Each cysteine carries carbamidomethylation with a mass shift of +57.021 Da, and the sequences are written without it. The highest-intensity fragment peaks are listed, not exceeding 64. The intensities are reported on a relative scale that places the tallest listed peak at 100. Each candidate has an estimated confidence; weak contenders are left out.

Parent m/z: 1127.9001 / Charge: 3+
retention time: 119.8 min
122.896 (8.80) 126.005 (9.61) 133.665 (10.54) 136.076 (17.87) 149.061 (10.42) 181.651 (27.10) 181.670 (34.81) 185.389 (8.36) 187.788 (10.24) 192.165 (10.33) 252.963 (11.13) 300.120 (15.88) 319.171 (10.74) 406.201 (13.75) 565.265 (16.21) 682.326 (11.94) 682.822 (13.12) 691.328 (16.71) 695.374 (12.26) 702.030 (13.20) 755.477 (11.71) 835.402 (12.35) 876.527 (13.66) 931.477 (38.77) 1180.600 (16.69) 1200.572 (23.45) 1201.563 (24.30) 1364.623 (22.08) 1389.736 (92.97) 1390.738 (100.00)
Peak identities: 1390.74: y13+ isotope, 1389.74: y13+, 931.48: y9+, 1201.56: b11+, 1364.62: b12+, 136.08: Imm-Y, 406.20: y4+, 695.37: y13++, 319.17: y3+
Putative IDs:
#1 LLAQ(deam)ECDELGAYLVTESVPLTFPSLVESGSR	unlikely, 35%

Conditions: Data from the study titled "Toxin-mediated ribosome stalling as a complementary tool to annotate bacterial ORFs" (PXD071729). Sample origin: Mycobacterium tuberculosis H37Rv. Enzymatic digestion was performed using trypsin. Analysis was carried out on Orbitrap Eclipse.